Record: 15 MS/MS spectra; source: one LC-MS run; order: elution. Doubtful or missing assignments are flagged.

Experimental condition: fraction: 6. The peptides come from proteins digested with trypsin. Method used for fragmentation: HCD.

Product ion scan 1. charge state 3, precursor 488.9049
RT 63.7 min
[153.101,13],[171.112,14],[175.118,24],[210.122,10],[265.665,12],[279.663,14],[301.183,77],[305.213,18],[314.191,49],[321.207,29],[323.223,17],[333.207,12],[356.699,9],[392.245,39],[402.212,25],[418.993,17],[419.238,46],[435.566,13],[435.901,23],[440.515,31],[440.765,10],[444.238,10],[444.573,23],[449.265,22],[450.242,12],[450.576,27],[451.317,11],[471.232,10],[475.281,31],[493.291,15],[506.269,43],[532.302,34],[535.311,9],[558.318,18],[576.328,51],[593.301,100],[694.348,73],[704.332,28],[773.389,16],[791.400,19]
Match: (tmtpro)-STT(ph)PTSSPFR, 98%
Intensity explained: 48% | Cleavages seen: 8 of 9
Assigned peaks:
mz,ion
175.118,y1
419.238,y3
210.122,y3²⁺
506.269,y4
593.301,y5
694.348,y6
791.400,y7
392.245,b1
493.291,b2
402.212,y3-NH3
773.389,y7-H2O
475.281,b2-H2O
576.328,b3-H3PO4
305.213,cleaved tag

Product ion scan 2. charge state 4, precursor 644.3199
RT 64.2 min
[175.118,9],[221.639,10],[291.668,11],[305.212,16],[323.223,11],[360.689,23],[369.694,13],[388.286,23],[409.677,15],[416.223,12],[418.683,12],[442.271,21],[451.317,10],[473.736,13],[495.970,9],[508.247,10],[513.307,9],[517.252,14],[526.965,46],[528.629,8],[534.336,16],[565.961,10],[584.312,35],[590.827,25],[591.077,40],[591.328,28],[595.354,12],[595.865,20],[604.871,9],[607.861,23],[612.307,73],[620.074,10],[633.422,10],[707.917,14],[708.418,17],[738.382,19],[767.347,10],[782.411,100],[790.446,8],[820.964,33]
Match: (tmtpro)-HAS(ph)SS(ph)PESLK(tmtpro)PTPAPGSR, 80%; (tmtpro)-HAS(ph)S(ph)SPESLK(tmtpro)PTPAPGSR, 10%; (tmtpro)-HASS(ph)S(ph)PESLK(tmtpro)PTPAPGSR, 5%
Positional isomers that this scan does not fully resolve.
Assigned peaks (first sequence):
mz,ion
175.118,y1
416.223,y4
584.312,y6
782.411,y8
607.861,y9²⁺
707.917,y11²⁺
820.964,y13²⁺
442.271,b1
221.639,b1²⁺
513.307,b2
291.668,b3-H3PO4²⁺
418.683,b5-H3PO4²⁺
633.422,internal SLK(tmtpro)
305.212,cleaved tag
708.418,y11²⁺ 13C

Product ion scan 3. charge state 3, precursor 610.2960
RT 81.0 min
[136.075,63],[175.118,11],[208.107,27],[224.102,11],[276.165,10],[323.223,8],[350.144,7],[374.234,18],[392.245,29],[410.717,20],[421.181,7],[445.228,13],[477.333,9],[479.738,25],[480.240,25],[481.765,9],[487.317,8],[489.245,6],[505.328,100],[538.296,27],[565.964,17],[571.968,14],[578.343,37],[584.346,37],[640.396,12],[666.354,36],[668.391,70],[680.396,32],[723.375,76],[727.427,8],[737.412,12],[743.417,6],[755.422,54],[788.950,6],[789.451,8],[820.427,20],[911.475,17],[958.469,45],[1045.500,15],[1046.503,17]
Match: (tmtpro)-SLYSSS(ph)PGGAYVTR, 95%
Intensity explained: 61% | Cleavages seen: 10 of 13
Assigned peaks:
mz,ion
175.118,y1
276.165,y2
538.296,y4
666.354,y6
723.375,y7
820.427,y8
410.717,y8²⁺
392.245,b1
505.328,b2
668.391,b3
755.422,b4
445.228,y9-H3PO4²⁺
487.317,b2-H2O
737.412,b4-H2O
911.475,b6-H3PO4
477.333,a2
640.396,a3
727.427,a4
136.075,imm Y

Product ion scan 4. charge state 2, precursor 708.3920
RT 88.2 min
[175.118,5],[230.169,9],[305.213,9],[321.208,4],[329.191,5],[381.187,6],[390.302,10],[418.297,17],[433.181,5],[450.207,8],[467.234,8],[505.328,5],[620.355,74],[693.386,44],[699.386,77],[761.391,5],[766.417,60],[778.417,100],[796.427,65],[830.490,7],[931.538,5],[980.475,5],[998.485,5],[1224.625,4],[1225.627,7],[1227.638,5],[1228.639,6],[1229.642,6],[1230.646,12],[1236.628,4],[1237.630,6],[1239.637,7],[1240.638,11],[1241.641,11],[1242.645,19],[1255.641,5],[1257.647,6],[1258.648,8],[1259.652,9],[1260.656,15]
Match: (tmtpro)-ISDPLTSS(-h2o)PGR, 70%; (tmtpro)-ISDPLTS(-h2o)SPGR, 15%
Positional isomers that this scan does not fully resolve.
Assigned peaks (first sequence):
mz,ion
175.118,y1
329.191,y3
796.427,y8
998.485,y10
418.297,b1
505.328,b2
620.355,b3
830.490,b5
931.538,b6
381.187,y4-NH3
467.234,y5-H2O
778.417,y8-H2O
980.475,y10-H2O
390.302,a1
305.213,cleaved tag

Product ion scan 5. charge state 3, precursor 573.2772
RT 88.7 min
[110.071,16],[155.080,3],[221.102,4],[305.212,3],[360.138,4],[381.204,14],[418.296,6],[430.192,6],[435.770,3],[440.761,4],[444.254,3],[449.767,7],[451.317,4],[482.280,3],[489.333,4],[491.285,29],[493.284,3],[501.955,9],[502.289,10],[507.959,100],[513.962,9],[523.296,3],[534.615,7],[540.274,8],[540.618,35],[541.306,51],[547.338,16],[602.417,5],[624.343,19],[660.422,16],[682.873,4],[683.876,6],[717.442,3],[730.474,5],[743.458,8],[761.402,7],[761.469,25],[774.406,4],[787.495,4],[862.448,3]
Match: (tmtpro)-LELTHT(ph)PSIS(ph)R, 60%; (tmtpro)-LELTHT(ph)PS(ph)ISR, 40%
Positional isomers that this scan does not fully resolve.
Assigned peaks (first sequence):
mz,ion
418.296,b1
547.338,b2
660.422,b3
761.469,b4
449.767,b5²⁺
540.274,b6²⁺
444.254,y4-H3PO4
541.306,y5-H3PO4
430.192,y7-H3PO4²⁺
743.458,b4-H2O
440.761,b5-H2O²⁺
491.285,b6-H3PO4²⁺
540.618,p-H3PO4³⁺
110.071,imm H
305.212,cleaved tag

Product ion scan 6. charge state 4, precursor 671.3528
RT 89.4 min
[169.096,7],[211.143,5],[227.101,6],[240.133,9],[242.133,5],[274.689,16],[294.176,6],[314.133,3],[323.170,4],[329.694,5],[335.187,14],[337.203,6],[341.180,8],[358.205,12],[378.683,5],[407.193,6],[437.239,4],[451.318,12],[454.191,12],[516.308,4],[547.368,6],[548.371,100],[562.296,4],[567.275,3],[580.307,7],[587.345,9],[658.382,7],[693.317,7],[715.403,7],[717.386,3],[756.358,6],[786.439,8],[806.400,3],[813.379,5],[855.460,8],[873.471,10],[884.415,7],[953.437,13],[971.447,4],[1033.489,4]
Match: (tmtpro)-AAS(ph)AAGASPAATPAAPESGTIPK(tmtpro), 85%
Intensity explained: 67% | Cleavages seen: 6 of 22
Assigned peaks:
mz,ion
451.318,y1
548.371,y2
274.689,y2²⁺
756.358,b5
813.379,b6
884.415,b7
971.447,b8
516.308,b3-H3PO4
587.345,b4-H3PO4
658.382,b5-H3PO4
715.403,b6-H3PO4
786.439,b7-H3PO4
873.471,b8-H3PO4
953.437,b8-H2O
169.096,internal PA
211.143,internal IP
227.101,internal PE
240.133,internal PAA
314.133,internal PES
341.180,internal PAAT

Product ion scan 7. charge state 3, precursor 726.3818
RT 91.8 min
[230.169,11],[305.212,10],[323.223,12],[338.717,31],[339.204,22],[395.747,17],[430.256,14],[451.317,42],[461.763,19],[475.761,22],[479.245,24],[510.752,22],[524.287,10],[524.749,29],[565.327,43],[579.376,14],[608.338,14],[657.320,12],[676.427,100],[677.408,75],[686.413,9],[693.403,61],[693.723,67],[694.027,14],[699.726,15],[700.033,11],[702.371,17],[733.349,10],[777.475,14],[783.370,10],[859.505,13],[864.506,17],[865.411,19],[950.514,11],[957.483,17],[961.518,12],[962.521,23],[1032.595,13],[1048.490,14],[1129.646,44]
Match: (tmtpro)-RFS(ph)LC(cam)PPASTPQK(tmtpro), 98%
Intensity explained: 65% | Cleavages seen: 7 of 12
Assigned peaks:
mz,ion
451.317,y1
579.376,y2
676.427,y3
338.717,y3²⁺
777.475,y4
864.506,y5
1032.595,y7
1129.646,y8
565.327,y8²⁺
1048.490,b5
524.749,b5²⁺
657.320,b8²⁺
677.408,b3-H3PO4
339.204,b3-H3PO4²⁺
395.747,b4-H3PO4²⁺
950.514,b5-H3PO4
475.761,b5-H3PO4²⁺
524.287,b6-H3PO4²⁺
702.371,b10-H3PO4²⁺
693.723,p-H3PO4³⁺
305.212,cleaved tag

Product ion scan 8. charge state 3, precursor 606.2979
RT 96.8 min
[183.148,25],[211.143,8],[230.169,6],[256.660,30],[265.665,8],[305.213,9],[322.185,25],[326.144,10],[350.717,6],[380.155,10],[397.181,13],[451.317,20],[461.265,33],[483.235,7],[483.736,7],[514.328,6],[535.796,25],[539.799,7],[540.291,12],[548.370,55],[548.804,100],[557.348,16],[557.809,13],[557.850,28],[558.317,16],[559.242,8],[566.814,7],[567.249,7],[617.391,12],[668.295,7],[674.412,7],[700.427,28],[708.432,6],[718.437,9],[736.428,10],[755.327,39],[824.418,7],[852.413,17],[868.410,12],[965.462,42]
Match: (tmtpro)-SS(ph)PPVPLSGSSDFR, 85%; (tmtpro)-S(ph)SPPVPLSGSSDFR, 15%
Positional isomers that this scan does not fully resolve.
Intensity explained: 32% | Cleavages seen: 6 of 13
Assigned peaks (first sequence):
mz,ion
322.185,y2
668.295,y6
755.327,y7
868.410,y8
965.462,y9
483.235,y9²⁺
559.242,b2
852.413,b5
461.265,b2-H3PO4
558.317,b3-H3PO4
824.418,a5
305.213,cleaved tag
483.736,y9²⁺ 13C

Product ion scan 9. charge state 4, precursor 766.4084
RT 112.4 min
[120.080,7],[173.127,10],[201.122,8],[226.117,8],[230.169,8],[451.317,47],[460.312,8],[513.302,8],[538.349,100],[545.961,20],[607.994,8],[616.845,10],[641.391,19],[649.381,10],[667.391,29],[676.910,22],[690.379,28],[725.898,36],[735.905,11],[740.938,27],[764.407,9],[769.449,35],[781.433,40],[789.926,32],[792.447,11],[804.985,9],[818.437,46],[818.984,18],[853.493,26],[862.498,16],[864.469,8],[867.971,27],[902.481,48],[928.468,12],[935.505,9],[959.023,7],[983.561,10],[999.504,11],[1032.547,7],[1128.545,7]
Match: (tmtpro)-K(tmtpro)LS(ph)ASGFAQGVSIEAM(ox)NESK(tmtpro), 80%; (tmtpro)-K(tmtpro)LSAS(ph)GFAQGVSIEAM(ox)NESK(tmtpro), 5%
Positional isomers that this scan does not fully resolve.
Assigned peaks (first sequence):
mz,ion
451.317,y1
538.349,y2
667.391,y3
781.433,y4
928.468,y5
999.504,y6
1128.545,y7
616.845,b6²⁺
690.379,b7²⁺
725.898,b8²⁺
789.926,b9²⁺
818.437,b10²⁺
867.971,b11²⁺
1032.547,b14²⁺
649.381,y3-H2O
764.407,y4-NH3
864.469,y5-CH4SO
935.505,y6-CH4SO
460.312,b3-H3PO4²⁺
641.391,b7-H3PO4²⁺
676.910,b8-H3PO4²⁺
740.938,b9-H3PO4²⁺
769.449,b10-H3PO4²⁺
818.984,b11-H3PO4²⁺
862.498,b12-H3PO4²⁺
902.481,b12-H2O²⁺
959.023,b13-H2O²⁺
983.561,b14-H3PO4²⁺
173.127,internal SI-CO
201.122,internal SI
120.080,imm F

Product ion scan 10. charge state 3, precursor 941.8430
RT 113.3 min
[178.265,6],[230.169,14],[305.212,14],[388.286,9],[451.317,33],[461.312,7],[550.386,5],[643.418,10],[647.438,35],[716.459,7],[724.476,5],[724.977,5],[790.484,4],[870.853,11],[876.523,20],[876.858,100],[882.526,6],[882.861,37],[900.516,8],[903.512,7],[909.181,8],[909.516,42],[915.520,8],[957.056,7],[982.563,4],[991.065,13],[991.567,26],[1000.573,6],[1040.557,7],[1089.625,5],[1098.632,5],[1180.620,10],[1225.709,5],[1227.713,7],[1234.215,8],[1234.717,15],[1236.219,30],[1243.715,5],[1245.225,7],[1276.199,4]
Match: (tmtpro)-RIS(ph)FSTSDVSK(tmtpro)LS(ph)PVK(tmtpro), 40%; (tmtpro)-RISFSTS(ph)DVSK(tmtpro)LS(ph)PVK(tmtpro), 20%; (tmtpro)-RISFS(ph)TSDVSK(tmtpro)LS(ph)PVK(tmtpro), 15%; (tmtpro)-RISFST(ph)SDVSK(tmtpro)LS(ph)PVK(tmtpro), 5%
Positional isomers that this scan does not fully resolve.
Assigned peaks (first sequence):
mz,ion
451.317,y1
550.386,y2
647.438,y3
461.312,b1
716.459,y4-H3PO4
909.516,y5-H2O
724.476,y8-H3PO4²⁺
643.418,b3-H3PO4
790.484,b4-H3PO4
1180.620,b8-H3PO4
909.181,p-H3PO4³⁺
305.212,cleaved tag
724.977,y8-H3PO4²⁺ 13C

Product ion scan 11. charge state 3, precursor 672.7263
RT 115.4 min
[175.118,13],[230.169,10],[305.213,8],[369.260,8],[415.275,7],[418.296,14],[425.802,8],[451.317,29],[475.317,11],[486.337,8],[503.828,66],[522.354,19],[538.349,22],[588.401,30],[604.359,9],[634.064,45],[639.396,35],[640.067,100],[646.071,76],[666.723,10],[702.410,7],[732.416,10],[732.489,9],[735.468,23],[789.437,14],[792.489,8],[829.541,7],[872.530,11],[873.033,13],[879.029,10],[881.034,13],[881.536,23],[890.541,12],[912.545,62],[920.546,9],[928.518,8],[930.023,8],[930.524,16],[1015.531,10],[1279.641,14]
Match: (tmtpro)-K(tmtpro)LSS(ph)PLSEVIVR, 90%; (tmtpro)-K(tmtpro)LS(ph)SPLSEVIVR, 10%
Positional isomers that this scan does not fully resolve.
Intensity explained: 36% | Cleavages seen: 6 of 11
Assigned peaks (first sequence):
mz,ion
175.118,y1
486.337,y4
702.410,y6
912.545,y8
369.260,b1²⁺
425.802,b2²⁺
503.828,b4-H3PO4²⁺
640.067,p-H3PO4³⁺
666.723,p-H2O³⁺
305.213,cleaved tag

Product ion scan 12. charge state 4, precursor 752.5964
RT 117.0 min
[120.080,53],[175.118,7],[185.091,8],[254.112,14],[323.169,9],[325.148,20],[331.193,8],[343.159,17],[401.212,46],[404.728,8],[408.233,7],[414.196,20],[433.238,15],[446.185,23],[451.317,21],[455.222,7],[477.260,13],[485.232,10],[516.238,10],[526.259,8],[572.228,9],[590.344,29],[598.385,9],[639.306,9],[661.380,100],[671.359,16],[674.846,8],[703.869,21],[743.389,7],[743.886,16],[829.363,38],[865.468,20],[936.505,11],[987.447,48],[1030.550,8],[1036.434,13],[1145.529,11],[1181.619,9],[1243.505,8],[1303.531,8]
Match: (tmtpro)-GDLAFGAPGPRPPS(ph)PFDDPTDDPER, 80%
Assigned peaks:
mz,ion
175.118,y1
401.212,y3
516.238,y4
829.363,y7
1303.531,y11
1036.434,y18²⁺
477.260,b2
590.344,b3
661.380,b4
865.468,b6
936.505,b7
987.447,y18-H3PO4²⁺
323.169,internal APGP
408.233,internal PGPR
572.228,internal PFDDP
120.080,imm F

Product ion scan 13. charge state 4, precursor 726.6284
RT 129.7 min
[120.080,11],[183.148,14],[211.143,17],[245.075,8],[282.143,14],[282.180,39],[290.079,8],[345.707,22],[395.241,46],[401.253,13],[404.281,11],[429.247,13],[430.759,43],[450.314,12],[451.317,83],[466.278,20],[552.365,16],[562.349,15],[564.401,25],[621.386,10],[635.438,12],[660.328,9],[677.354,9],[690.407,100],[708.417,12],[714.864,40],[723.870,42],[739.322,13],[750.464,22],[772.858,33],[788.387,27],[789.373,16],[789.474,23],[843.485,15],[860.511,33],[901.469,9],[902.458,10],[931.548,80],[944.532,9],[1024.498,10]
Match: (tmtpro)-VSAQVAAPLAFPPSPASSDSS(ph)TK(tmtpro), 75%; (tmtpro)-VSAQVAAPLAFPPSPASSDS(ph)STK(tmtpro), 20%
Positional isomers that this scan does not fully resolve.
Assigned peaks (first sequence):
mz,ion
451.317,y1
552.365,y2
772.858,y12²⁺
404.281,b1
562.349,b3
690.407,b4
789.474,b5
860.511,b6
931.548,b7
621.386,y3-H3PO4
708.417,y4-H3PO4
788.387,y4-H2O
789.373,y4-NH3
723.870,y12-H3PO4²⁺
843.485,b6-NH3
183.148,internal PL-CO
211.143,internal PL
282.143,internal PPS
282.180,internal APL
429.247,internal PLAF
120.080,imm F

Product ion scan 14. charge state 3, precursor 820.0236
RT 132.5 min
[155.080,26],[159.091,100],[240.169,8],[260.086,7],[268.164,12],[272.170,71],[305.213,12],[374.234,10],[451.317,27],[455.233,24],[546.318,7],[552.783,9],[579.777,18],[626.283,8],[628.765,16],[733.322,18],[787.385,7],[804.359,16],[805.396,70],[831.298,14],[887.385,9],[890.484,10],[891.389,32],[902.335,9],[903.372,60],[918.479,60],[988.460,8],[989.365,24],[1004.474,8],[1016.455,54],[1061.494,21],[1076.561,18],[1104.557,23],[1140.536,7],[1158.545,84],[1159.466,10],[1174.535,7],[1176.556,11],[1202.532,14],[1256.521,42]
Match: (tmtpro)-S(ph)ATSGDIWPGLSAYDNS(ph)PR, 85%; (tmtpro)-SAT(ph)SGDIWPGLSAYDNS(ph)PR, 5%
Positional isomers that this scan does not fully resolve.
Intensity explained: 88% | Cleavages seen: 8 of 18
Assigned peaks (first sequence):
mz,ion
272.170,y2
831.298,y6
902.335,y7
989.365,y8
1159.466,y10
1256.521,y11
628.765,y11²⁺
903.372,b6
1016.455,b7
1202.532,b8
455.233,y4-H3PO4
733.322,y6-H3PO4
804.359,y7-H3PO4
891.389,y8-H3PO4
1004.474,y9-H3PO4
1061.494,y10-H3PO4
1158.545,y11-H3PO4
579.777,y11-H3PO4²⁺
546.318,b3-H3PO4
626.283,b3-H2O
805.396,b6-H3PO4
918.479,b7-H3PO4
1104.557,b8-H3PO4
988.460,a7
1174.535,a8
155.080,internal PG
260.086,internal SGD
268.164,internal PGL
159.091,imm W
305.213,cleaved tag

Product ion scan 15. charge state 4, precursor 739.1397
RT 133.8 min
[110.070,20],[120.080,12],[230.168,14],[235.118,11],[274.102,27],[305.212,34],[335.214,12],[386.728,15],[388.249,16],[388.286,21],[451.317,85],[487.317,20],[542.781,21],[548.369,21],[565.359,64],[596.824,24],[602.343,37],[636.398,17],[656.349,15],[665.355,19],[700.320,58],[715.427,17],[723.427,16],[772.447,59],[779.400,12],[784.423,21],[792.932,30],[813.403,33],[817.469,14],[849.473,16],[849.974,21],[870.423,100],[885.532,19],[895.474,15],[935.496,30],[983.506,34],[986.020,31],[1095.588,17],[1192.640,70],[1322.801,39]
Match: (tmtpro)-T(ph)VDLGLTGDLGVVHPSLGDSANK(tmtpro), 99%
Intensity explained: 83% | Cleavages seen: 15 of 22
Assigned peaks:
mz,ion
451.317,y1
565.359,y2
636.398,y3
723.427,y4
895.474,y6
1095.588,y8
1192.640,y9
596.824,y9²⁺
665.355,y10²⁺
792.932,y13²⁺
849.473,y14²⁺
935.496,y16²⁺
986.020,y17²⁺
700.320,b3
813.403,b4
870.423,b5
983.506,b6
656.349,y10-H2O²⁺
784.423,y13-NH3²⁺
487.317,b2-H3PO4
602.343,b3-H3PO4
715.427,b4-H3PO4
772.447,b5-H3PO4
885.532,b6-H3PO4
235.118,internal HP
274.102,internal TGD
110.070,imm H
305.212,cleaved tag
849.974,y14²⁺ 13C